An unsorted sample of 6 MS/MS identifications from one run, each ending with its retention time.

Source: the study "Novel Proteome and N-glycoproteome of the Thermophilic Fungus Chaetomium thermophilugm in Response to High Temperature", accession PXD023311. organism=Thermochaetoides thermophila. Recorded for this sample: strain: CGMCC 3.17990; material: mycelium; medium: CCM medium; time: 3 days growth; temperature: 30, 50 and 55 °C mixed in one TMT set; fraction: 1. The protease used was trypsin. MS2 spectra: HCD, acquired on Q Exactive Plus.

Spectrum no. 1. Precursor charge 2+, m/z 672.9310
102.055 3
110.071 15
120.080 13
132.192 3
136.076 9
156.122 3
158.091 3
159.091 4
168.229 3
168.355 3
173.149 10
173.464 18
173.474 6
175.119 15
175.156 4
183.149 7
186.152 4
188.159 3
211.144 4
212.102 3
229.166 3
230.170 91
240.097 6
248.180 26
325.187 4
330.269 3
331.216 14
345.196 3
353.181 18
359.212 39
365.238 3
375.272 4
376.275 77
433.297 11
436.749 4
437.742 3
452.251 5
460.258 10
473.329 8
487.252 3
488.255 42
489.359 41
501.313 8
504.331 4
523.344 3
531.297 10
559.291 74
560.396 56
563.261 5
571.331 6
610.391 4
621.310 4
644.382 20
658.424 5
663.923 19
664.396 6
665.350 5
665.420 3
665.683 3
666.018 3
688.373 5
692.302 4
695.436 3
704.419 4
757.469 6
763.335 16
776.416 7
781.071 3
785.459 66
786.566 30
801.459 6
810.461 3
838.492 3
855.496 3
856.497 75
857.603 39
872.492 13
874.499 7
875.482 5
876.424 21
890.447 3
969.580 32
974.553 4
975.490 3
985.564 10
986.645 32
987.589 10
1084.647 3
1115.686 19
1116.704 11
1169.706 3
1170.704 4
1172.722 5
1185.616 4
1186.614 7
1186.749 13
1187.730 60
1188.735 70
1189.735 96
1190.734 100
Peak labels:
376.28	y1
489.36	y2
560.40	y3
786.57	y5
857.60	y6
986.65	y7
359.21	b1
488.26	b2
559.29	b3
785.46	b5
856.50	b6
969.58	b7
838.49	b6-H2O
331.22	a1
460.26	a2
531.30	a3
757.47	a5
663.92	prec-H2O++
102.06	E immonium
230.17	cleaved tag
ID: (+229.16)-EEAILALK(+229.16)
Probability: 0.90
RT: 25.9 min

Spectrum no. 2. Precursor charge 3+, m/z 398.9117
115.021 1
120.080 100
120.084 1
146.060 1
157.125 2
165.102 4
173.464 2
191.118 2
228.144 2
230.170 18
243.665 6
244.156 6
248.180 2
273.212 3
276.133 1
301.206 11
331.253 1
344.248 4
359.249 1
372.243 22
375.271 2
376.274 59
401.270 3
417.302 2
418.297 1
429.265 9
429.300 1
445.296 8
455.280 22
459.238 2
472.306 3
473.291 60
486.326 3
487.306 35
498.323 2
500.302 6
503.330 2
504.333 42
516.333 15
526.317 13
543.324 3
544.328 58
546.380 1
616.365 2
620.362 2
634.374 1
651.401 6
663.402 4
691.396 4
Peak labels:
376.27	y1
504.33	y2
651.40	y3
301.21	b1
372.24	b2
473.29	b3
544.33	b4
691.40	b5
359.25	y1-NH3
486.33	y2-H2O
487.31	y2-NH3
244.16	y2-NH3++
634.37	y3-NH3
455.28	b3-H2O
526.32	b4-H2O
273.21	a1
344.25	a2
445.30	a3
516.33	a4
663.40	a5
276.13	internal FQ
120.08	F immonium
230.17	cleaved tag
ID: (+229.16)-AATAFQK(+229.16)
Probability: 0.99
RT: 15.3 min

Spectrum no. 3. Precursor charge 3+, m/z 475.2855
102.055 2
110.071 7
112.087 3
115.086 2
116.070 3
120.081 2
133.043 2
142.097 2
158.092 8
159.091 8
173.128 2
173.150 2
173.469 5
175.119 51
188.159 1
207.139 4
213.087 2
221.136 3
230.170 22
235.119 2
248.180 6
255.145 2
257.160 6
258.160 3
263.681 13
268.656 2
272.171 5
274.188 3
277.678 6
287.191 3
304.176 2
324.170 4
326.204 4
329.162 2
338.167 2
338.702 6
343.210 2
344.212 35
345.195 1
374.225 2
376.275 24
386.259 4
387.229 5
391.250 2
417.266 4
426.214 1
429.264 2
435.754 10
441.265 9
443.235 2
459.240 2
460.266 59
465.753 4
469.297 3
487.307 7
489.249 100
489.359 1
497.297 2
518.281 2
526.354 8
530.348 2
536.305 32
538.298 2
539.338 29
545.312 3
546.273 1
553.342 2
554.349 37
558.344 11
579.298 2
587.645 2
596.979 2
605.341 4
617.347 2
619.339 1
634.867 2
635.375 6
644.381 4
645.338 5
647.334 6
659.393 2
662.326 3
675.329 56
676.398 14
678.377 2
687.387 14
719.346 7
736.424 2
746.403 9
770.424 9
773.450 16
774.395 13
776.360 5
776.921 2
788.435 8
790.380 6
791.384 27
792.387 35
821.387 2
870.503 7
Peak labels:
376.28	y1
539.34	y2
676.40	y3
338.70	y3++
773.45	y4
387.23	y4++
870.50	y5
435.75	y5++
344.21	b1
441.27	b2
554.35	b3
526.35	a3
110.07	H immonium
230.17	cleaved tag
ID: (+229.16)-NPLPPHYK(+229.16)
Probability: 0.99
RT: 13.9 min

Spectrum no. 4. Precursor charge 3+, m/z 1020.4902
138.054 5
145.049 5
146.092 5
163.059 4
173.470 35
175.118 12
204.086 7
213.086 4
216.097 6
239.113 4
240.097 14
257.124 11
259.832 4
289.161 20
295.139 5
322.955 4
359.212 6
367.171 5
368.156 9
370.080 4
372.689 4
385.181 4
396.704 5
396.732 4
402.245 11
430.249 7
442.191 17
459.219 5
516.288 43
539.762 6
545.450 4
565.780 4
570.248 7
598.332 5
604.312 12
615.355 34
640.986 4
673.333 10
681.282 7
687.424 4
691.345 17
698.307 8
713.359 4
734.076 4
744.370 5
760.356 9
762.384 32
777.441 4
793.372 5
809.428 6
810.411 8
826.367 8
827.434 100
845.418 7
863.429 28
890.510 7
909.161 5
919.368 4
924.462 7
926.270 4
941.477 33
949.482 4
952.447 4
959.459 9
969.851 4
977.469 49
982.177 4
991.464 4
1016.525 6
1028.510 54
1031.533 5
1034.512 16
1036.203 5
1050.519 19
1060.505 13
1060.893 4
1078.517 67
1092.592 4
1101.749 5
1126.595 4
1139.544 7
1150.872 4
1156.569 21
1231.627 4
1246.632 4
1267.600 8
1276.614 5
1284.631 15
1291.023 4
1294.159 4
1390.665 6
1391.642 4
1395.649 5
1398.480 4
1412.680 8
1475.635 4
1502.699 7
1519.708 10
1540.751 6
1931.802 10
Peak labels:
175.12	y1
289.16	y2
402.25	y3
516.29	y4
615.36	y5
827.43	y7
941.48	y8
1028.51	y9
1156.57	y10
1284.63	y11
1412.68	y12
1540.75	y13
991.46	y17++
359.21	b1
430.25	b2
604.31	b4
691.35	b5
762.38	b6
863.43	b7
977.47	b8
1078.52	b9
1276.61	b11
1390.67	b12
1519.71	b13
598.33	y5-NH3
713.36	y6-NH3
809.43	y7-H2O
810.41	y7-NH3
1139.54	y10-NH3
1267.60	y11-NH3
1395.65	y12-NH3
673.33	b5-H2O
744.37	b6-H2O
845.42	b7-H2O
959.46	b8-H2O
1060.51	b9-H2O
949.48	a8
1050.52	a9
213.09	internal PD
216.10	internal TN
257.12	internal QQ
385.18	internal QQQ
442.19	internal PTNE
570.25	internal PTNEQ
698.31	internal PTNEQQ
ID: (+229.16)-EASSSATNTPTNEQQQQSNPDVNLNR
Probability: 0.90
RT: 11.5 min

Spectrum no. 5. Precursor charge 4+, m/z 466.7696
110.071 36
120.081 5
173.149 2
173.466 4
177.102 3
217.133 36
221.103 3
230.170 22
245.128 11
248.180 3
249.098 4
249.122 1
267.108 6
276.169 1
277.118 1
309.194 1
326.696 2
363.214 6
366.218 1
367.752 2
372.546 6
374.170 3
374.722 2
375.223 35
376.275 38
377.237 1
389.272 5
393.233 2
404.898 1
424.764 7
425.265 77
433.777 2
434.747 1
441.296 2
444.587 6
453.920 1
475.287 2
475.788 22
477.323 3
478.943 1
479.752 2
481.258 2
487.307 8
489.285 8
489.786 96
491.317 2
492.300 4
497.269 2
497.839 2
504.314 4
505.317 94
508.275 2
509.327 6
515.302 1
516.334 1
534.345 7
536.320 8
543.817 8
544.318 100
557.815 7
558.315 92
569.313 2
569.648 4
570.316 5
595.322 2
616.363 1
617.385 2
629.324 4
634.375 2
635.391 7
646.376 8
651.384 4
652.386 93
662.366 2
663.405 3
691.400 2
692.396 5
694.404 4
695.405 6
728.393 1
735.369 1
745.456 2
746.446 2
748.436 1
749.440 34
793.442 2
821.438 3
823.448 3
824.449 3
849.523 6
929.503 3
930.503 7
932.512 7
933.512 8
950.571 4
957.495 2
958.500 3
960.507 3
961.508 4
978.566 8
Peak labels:
376.28	y1
505.32	y2
652.39	y3
326.70	y3++
749.44	y4
375.22	y4++
508.28	y6++
377.24	b1
367.75	b2++
849.52	b3
425.27	b3++
978.57	b4
489.79	b4++
558.32	b5++
372.55	b5+++
404.90	b6+++
453.92	b7+++
487.31	y2-H2O
634.38	y3-H2O
366.22	y4-H2O++
434.75	y5-H2O++
950.57	a4
217.13	internal PF-CO
245.13	internal PF
249.10	internal EH-H2O
249.12	internal FE-CO
267.11	internal EH
277.12	internal FE
374.17	internal PFE
110.07	H immonium
120.08	F immonium
230.17	cleaved tag
ID: (+229.16)-FK(+229.16)DEHPFEK(+229.16)
Probability: 0.99
RT: 16.4 min

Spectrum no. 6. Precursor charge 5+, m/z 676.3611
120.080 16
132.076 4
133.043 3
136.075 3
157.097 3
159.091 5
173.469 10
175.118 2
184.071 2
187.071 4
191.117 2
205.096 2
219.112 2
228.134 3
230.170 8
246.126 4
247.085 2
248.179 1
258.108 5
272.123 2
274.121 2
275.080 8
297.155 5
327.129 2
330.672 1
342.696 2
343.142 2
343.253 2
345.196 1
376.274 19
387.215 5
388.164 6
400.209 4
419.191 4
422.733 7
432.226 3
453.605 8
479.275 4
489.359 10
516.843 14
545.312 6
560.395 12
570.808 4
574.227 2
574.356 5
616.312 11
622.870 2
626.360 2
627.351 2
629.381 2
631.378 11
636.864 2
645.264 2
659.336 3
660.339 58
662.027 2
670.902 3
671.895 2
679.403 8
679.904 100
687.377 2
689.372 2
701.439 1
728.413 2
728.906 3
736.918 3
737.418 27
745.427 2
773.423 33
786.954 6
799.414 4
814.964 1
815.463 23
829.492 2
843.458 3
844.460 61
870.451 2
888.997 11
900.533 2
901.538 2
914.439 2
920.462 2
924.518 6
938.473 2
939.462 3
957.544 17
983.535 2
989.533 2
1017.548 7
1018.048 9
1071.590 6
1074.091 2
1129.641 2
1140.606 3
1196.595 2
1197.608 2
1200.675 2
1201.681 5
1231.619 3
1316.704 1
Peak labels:
376.27	y1
489.36	y2
560.40	y3
516.84	y5++
574.36	y6++
631.38	y7++
679.90	y8++
453.61	y8+++
737.42	y9++
786.95	y10++
815.46	y11++
889.00	y12++
924.52	y13++
1017.55	y15++
1074.09	y16++
345.20	b1
432.23	b2
545.31	b3
660.34	b4
773.42	b5
844.46	b6
957.54	b7
1071.59	b8
1231.62	b9
622.87	y7-NH3++
670.90	y8-H2O++
728.41	y9-H2O++
728.91	y9-NH3++
745.43	a5
157.10	internal GV
187.07	internal GE
191.12	internal AF-CO
205.10	internal FG
219.11	internal AF
228.13	internal IN
246.13	internal C(+57.02)I-CO
247.09	internal NC(+57.02)-CO
258.11	internal GEA
272.12	internal GVD
274.12	internal C(+57.02)I
275.08	internal NC(+57.02)
327.13	internal DPN
388.16	internal INC(+57.02)
419.19	internal FGVD
799.41	internal PNDK(+229.16)D
870.45	internal PNDK(+229.16)DA
120.08	F immonium
133.04	C(cam) immonium
230.17	cleaved tag
1018.05	y15++ iso1
ID: (+229.16)-DSIDIAINC(+57.02)IGEAFGVDPNDK(+229.16)DAIK(+229.16)
Probability: 0.99
RT: 35.1 min